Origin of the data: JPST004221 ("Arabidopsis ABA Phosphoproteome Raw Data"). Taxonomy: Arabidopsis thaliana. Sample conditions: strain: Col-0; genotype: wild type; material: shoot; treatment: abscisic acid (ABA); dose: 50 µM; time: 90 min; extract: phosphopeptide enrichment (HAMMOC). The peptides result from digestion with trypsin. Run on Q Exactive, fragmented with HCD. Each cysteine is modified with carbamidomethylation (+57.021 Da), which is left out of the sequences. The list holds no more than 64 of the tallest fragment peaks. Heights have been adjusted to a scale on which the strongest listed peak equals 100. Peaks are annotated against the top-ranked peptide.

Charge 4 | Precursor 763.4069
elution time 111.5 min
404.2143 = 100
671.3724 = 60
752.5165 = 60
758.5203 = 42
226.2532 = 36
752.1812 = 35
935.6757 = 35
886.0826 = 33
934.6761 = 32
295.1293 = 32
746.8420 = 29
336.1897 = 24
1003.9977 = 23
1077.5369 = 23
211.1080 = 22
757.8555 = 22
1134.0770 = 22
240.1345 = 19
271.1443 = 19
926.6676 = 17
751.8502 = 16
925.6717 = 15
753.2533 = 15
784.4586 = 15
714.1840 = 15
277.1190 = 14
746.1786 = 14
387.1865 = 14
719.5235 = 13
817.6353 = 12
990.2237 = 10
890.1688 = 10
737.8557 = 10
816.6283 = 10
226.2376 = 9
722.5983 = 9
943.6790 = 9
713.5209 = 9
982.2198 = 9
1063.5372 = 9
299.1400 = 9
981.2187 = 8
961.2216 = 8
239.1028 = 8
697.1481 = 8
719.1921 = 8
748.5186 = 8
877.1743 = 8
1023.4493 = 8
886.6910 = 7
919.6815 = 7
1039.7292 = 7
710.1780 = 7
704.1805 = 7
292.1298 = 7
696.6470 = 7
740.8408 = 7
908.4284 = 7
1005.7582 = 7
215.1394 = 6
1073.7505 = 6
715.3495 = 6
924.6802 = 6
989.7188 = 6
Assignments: 292.13 b2, 336.19 y6 2+, 671.37 y6, 784.46 y7, 1004.00 b18 2+, 1077.54 b19 2+, 1134.08 b20 2+
Best candidate: YQAFELIHARW[+3.9949]AM[+15.9949]LGAAGFIIPEALNK (speculative, 35%) or other (fair, 65%)
Precursor neutral mass: 3049.598 Da